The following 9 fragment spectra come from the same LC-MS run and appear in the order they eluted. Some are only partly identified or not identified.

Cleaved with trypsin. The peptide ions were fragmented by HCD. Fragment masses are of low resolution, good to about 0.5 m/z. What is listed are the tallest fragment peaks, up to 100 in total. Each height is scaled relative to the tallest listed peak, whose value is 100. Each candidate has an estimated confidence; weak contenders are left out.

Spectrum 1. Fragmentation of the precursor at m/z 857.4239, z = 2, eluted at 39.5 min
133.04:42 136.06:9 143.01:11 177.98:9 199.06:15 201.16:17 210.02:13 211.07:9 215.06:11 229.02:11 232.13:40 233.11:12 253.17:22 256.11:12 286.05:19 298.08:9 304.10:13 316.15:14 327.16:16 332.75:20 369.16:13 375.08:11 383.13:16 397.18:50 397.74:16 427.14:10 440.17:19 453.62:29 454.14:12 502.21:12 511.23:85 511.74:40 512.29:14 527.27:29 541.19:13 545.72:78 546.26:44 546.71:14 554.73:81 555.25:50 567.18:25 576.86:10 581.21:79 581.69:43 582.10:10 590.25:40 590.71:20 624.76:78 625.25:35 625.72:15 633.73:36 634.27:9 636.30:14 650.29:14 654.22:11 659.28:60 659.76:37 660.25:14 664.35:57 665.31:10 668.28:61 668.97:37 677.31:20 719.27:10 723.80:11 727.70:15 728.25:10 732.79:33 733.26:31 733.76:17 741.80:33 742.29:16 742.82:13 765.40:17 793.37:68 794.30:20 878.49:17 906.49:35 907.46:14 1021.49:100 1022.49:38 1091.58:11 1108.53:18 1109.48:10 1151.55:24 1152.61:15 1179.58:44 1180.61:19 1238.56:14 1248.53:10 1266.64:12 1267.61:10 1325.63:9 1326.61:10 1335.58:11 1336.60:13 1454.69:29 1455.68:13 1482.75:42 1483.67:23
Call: [Carbamidomethyl]-IRISHELDSASSEVN
How sure: likely, 70%
Peak identities:
133.04  y1
143.01  a1
215.06  y2-NH3
232.13  y2
327.16  b2
440.17  b3
511.23  b8 2+
527.27  b4
554.73  b9 2+
590.25  b10 2+
636.30  a5
664.35  b5
665.31  b5 M+1
741.80  b13 2+
765.40  a6
793.37  b6
794.30  b6 M+1
878.49  a7
906.49  b7
907.46  b7 M+1
1021.49  b8
1022.49  b8 M+1
1091.58  b9-NH3
1108.53  b9
1109.48  b9 M+1
1151.55  a10
1179.58  b10
1180.61  b10 M+1
1248.53  b11-H2O
1266.64  b11
1267.61  b11 M+1
1325.63  a12
1335.58  b12-H2O
1336.60  b12-NH3
1454.69  a13
1482.75  b13
1483.67  b13 M+1

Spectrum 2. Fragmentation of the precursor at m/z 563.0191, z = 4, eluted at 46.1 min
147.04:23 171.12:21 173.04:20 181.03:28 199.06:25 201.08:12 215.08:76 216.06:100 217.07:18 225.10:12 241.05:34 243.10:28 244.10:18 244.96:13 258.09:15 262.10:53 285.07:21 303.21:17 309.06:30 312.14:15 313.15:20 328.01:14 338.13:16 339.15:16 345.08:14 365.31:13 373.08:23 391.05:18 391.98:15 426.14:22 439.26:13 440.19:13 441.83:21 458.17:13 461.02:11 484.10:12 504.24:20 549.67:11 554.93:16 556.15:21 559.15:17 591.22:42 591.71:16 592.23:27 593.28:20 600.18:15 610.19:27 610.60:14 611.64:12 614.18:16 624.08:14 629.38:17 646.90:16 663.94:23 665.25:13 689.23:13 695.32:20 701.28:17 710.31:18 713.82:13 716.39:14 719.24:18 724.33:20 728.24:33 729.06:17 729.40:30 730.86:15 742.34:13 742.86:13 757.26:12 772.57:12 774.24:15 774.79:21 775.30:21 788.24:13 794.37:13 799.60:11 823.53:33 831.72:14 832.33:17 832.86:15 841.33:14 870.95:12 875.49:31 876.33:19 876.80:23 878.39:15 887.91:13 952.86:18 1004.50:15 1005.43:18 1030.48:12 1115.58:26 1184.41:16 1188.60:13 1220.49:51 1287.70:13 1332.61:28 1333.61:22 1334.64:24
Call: IESQEN[Deamidated]SKLSQEFHSLEDK
How sure: possible, 55%
Alternative assignments: IESQENSKLSQ[Deamidated]EFHSLEDK (unlikely, 25%); IESQ[Deamidated]ENSKLSQEFHSLEDK (unlikely, 5%)
Peak identities, taking the likeliest candidate:
147.04  y1
215.08  a2
225.10  b2-H2O
243.10  b2
262.10  y2
312.14  b3-H2O
391.05  y3
458.17  b4
504.24  y4
591.22  y5
610.19  y10 2+
710.31  y6-H2O
728.24  y6
729.06  y6 M+1
730.86  y12 2+
832.33  y14 2+
875.49  y7
876.33  y7 M+1
1004.50  y8
1030.48  b9
1332.61  y11
1333.61  y11 M+1

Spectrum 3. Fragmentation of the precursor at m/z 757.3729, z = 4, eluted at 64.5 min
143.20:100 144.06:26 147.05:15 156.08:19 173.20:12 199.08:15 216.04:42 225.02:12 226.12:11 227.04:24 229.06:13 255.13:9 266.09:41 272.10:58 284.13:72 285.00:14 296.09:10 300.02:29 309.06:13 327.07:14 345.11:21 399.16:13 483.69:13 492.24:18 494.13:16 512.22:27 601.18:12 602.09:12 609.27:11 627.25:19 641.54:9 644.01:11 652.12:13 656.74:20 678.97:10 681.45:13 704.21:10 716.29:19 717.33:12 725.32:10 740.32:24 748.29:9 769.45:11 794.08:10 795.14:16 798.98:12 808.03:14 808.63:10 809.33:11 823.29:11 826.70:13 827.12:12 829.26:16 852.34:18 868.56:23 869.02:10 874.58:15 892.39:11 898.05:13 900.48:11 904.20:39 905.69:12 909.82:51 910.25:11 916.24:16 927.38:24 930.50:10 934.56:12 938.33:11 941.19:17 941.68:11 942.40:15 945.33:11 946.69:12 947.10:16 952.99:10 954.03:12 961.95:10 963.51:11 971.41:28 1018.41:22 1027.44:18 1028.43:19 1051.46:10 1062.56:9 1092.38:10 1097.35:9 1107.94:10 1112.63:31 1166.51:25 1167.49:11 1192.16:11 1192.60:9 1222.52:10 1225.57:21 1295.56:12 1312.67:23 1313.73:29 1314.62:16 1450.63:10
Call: [Carbamidomethyl]-IESQENSKLSQEFHSLEDKLDLDHK
How sure: likely, 70%
Alternative assignments: IE[Carbamidomethyl]SQENSKLSQEFHSLEDKLDLDHK (unlikely, 10%)
Peak identities, taking the likeliest candidate:
143.20  a1
147.05  y1
266.09  y2-H2O
272.10  a2
284.13  y2
300.02  b2
399.16  y3
492.24  y8 2+
512.22  y4
609.27  y5-H2O
627.25  y5
656.74  y11 2+
716.29  b12 2+ or y12-H2O 2+
725.32  y12 2+
740.32  y6
798.98  y13 2+
868.56  y7
909.82  y23 3+
927.38  y15 2+
971.41  y16 2+
1027.44  y17 2+
1112.63  y9
1225.57  y10
1295.56  y11-NH3
1312.67  y11

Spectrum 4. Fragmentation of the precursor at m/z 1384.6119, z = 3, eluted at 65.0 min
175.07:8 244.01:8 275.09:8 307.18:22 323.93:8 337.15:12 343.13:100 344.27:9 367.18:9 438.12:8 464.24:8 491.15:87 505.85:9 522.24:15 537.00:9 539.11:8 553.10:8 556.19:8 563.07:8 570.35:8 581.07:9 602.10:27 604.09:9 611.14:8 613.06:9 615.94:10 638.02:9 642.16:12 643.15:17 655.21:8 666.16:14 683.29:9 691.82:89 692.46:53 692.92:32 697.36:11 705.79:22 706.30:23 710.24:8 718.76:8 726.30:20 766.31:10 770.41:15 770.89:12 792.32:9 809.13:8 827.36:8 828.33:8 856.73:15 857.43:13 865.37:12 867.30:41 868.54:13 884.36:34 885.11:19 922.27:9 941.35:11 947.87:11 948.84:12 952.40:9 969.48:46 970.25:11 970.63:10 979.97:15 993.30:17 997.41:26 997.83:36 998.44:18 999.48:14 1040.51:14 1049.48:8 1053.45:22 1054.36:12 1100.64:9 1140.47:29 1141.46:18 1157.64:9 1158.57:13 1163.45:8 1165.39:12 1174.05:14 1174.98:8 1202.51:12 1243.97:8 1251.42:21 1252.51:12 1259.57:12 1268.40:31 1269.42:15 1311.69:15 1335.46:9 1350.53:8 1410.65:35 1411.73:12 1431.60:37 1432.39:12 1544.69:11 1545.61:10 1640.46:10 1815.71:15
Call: RADPSAQTGIC[Carbamidomethyl]M[Carbamidomethyl]AVEGDNC[Carbamidomethyl]VFDGVIYQSGETFQPSC[Carbamidomethyl]K
How sure: unlikely, 25%
Alternative assignments: RADPSAQTGIC[Carbamidomethyl]MAVE[Carbamidomethyl]GDNC[Carbamidomethyl]VFDGVIYQSGETFQPSC[Carbamidomethyl]K (unlikely, 5%); RADPSAQTGIC[Carbamidomethyl]MAVEGD[Carbamidomethyl]NC[Carbamidomethyl]VFDGVIYQSGETFQPSC[Carbamidomethyl]K (unlikely, 5%)
Peak identities, taking the likeliest candidate:
307.18  y2
343.13  b3
491.15  y4
726.30  b7
766.31  y6
827.36  b8
867.30  y7
884.36  b9
969.48  a10
997.41  b10
1053.45  y9
1054.36  y9 M+1
1140.47  y10
1141.46  y10 M+1
1157.64  b11
1268.40  y11
1269.42  y11 M+1
1431.60  y12
1544.69  y13
1545.61  y13 M+1
1815.71  y16

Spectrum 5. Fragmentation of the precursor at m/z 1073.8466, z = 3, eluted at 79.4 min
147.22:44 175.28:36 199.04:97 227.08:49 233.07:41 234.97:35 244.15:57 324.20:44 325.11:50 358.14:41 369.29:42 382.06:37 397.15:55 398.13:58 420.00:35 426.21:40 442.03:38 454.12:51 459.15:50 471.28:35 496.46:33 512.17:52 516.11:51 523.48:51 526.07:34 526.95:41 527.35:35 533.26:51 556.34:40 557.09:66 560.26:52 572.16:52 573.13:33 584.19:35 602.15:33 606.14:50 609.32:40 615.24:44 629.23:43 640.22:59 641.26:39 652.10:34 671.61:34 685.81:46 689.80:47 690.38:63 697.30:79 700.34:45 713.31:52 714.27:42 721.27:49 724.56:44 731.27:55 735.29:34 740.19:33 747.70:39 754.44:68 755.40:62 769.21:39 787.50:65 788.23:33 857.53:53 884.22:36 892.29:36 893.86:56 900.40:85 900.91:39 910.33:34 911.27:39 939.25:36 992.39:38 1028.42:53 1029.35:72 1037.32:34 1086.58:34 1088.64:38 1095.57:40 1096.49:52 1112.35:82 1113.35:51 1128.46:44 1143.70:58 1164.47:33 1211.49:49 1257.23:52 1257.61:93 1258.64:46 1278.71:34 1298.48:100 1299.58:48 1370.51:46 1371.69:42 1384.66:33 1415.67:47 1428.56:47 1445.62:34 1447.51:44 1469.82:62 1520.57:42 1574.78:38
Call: KDPEGLFLQDNIVAEFSVDENGHM[Carbamidomethyl]SATAK
How sure: possible, 40%
Alternative assignments: KDPEGLFLQDNIVAEFSVDENGH[Carbamidomethyl]MSATAK (unlikely, 20%)
Peak identities, taking the likeliest candidate:
147.22  y1
244.15  b2
527.35  b5
640.22  b6
787.50  b7
900.40  b8
1028.42  b9
1096.49  y20 2+
1143.70  b10
1257.61  b11
1258.64  b11 M+1
1415.67  b25 2+
1469.82  b13

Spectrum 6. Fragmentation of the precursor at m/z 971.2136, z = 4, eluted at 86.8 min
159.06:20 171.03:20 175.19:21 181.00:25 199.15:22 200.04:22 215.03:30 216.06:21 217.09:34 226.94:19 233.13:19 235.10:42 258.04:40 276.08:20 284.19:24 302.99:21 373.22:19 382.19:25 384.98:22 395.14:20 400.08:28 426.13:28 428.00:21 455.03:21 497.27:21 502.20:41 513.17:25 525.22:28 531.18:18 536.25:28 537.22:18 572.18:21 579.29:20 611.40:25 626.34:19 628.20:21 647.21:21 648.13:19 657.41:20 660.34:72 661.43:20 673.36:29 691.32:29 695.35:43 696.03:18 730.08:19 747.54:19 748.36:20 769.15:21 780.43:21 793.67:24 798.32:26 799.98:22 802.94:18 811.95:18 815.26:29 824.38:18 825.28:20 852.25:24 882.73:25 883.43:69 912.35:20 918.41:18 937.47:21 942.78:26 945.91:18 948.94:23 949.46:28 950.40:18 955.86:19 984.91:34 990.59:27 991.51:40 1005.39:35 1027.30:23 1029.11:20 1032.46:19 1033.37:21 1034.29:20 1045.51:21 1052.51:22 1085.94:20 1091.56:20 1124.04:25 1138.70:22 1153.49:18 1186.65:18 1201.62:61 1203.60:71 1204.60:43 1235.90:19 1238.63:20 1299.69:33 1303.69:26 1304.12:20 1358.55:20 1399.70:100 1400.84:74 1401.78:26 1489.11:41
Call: SQTTISWTPFQESSEYIISC[Carbamidomethyl]HPVGIDEEPLQFR
How sure: probable, 90%
Peak identities:
159.06  immonium W
175.19  y1
199.15  b2-NH3
400.08  b4-H2O
531.18  b5
660.34  y5
661.43  y5 M+1
918.41  y7
948.94  y16 2+
1005.39  y17 2+
1033.37  y8
1203.60  y10
1204.60  y10 M+1
1238.63  y21 2+
1399.70  y12
1400.84  y12 M+1
1489.11  y25 2+

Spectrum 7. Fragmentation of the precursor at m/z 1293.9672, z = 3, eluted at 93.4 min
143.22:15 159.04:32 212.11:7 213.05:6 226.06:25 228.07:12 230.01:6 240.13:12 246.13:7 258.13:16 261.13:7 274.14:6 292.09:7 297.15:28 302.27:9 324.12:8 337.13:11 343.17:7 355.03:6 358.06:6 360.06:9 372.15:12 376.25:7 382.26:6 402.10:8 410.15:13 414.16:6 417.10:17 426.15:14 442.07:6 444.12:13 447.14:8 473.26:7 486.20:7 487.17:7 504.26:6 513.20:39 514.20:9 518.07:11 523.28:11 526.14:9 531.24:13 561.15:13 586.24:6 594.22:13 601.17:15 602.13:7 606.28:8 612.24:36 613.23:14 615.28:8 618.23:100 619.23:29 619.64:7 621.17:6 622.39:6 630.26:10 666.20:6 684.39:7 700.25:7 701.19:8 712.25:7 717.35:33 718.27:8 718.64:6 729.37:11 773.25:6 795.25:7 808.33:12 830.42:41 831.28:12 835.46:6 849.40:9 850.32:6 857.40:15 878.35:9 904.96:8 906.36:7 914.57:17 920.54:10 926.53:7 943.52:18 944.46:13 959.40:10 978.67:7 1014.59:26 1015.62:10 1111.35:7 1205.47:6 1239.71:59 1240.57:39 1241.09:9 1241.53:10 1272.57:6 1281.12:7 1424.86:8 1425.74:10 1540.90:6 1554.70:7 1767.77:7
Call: [Carbamidomethyl]-LSWSVVQGPFDSFVVQYQDTDGQPQALLVGGDQNK
How sure: likely, 75%
Peak identities:
159.04  immonium W
240.13  b2-H2O
258.13  b2
261.13  y2
372.15  y3-NH3
426.15  b3-H2O
444.12  b3
486.20  y4-H2O
504.26  y4
513.20  b4-H2O
514.20  b4-H2O M+1
531.24  b4
561.15  y5
601.17  y6-NH3
602.13  y6-NH3 M+1
612.24  b5-H2O
613.23  b5-H2O M+1
618.23  y6
619.23  y6 M+1
630.26  b5
684.39  y13 2+
700.25  y7-NH3
717.35  y7
718.27  y7 M+1
729.37  b6
830.42  y8
831.28  y8 M+1
857.40  b7
878.35  y17 2+
914.57  b8
926.53  y9-NH3
943.52  y9
944.46  y9 M+1
1014.59  y10
1015.62  y10 M+1
1239.71  y12
1240.57  y12 M+1
1424.86  y14 or b25-H2O 2+

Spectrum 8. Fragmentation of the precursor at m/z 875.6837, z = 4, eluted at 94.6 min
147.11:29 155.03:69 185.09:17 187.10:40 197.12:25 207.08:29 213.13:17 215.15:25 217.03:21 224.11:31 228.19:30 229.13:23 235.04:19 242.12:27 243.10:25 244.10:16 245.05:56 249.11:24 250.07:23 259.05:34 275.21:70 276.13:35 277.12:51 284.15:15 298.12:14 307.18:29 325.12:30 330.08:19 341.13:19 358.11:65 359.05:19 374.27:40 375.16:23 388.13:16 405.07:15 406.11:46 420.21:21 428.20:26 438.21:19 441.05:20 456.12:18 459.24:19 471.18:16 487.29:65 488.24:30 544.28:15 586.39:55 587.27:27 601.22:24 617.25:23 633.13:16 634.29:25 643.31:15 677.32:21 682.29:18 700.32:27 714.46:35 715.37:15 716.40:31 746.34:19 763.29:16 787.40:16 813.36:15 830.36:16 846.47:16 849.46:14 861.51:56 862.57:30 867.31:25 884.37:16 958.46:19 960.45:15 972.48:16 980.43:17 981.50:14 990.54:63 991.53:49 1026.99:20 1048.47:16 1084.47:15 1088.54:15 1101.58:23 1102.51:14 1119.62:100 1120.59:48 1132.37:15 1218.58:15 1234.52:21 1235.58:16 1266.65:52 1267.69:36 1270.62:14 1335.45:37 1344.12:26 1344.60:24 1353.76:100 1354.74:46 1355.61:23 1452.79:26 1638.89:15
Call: GPSTLDELFEELDKNGDGEVSFEEFQVLVKK at M+1
How sure: possible, 55%
Alternative assignments: GPSTLDELFEELDKN[Deamidated]GDGEVSFEEFQVLVKK (unlikely, 20%)
Peak identities, taking the likeliest candidate:
147.11  y1
155.03  b2
224.11  b3-H2O
242.12  b3
275.21  y2
325.12  b4-H2O
374.27  y3
428.20  a5
438.21  b5-H2O
456.12  b5
487.29  y4
586.39  y5
587.27  y5 M+1
677.32  y11 2+
682.29  b7-H2O
700.32  b7
714.46  y6
715.37  y6 M+1
813.36  b8
861.51  y7
862.57  y7 M+1
960.45  b9
990.54  y8
991.53  y8 M+1
1026.99  y18 2+
1084.47  y19 2+
1101.58  y9-H2O
1102.51  y9-H2O M+1
1119.62  y9
1120.59  y9 M+1
1218.58  b11
1266.65  y10
1267.69  y10 M+1
1270.62  y22 2+
1344.12  y23 2+
1353.76  y11
1354.74  y11 M+1
1452.79  y12
1638.89  y14

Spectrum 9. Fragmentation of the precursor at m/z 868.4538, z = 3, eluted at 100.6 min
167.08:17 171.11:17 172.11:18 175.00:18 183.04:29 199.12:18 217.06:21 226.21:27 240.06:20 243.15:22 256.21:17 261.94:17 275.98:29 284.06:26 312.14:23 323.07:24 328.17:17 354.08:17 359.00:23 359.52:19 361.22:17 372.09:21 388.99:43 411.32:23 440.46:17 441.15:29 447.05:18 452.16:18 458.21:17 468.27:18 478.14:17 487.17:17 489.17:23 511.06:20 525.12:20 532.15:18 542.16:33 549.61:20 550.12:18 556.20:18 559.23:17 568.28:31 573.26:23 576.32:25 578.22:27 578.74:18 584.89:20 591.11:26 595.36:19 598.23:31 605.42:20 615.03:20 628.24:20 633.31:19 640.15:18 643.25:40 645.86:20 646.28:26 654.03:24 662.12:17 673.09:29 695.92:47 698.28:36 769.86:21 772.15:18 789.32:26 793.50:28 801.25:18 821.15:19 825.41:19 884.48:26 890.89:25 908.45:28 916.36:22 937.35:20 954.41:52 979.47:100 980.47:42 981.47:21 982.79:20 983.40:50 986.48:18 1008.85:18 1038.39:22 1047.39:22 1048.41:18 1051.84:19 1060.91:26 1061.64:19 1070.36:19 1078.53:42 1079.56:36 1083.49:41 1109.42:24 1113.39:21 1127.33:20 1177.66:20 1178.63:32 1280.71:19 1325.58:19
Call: QKPQITEEQ[Deamidated]LETVVADFSGLLEK
How sure: probable, 90%
Peak identities:
240.06  b2-NH3
275.98  y2
354.08  b3
388.99  y3
542.16  b9 2+
559.23  y5
595.36  b5
646.28  y6
793.50  y7
825.41  b7 or y15 2+
908.45  y8
954.41  b8 or y17 2+
979.47  y9
980.47  y9 M+1
1061.64  y19 2+
1078.53  y10
1079.56  y10 M+1
1083.49  b9
1177.66  y11
1178.63  b10-H2O
1325.58  b11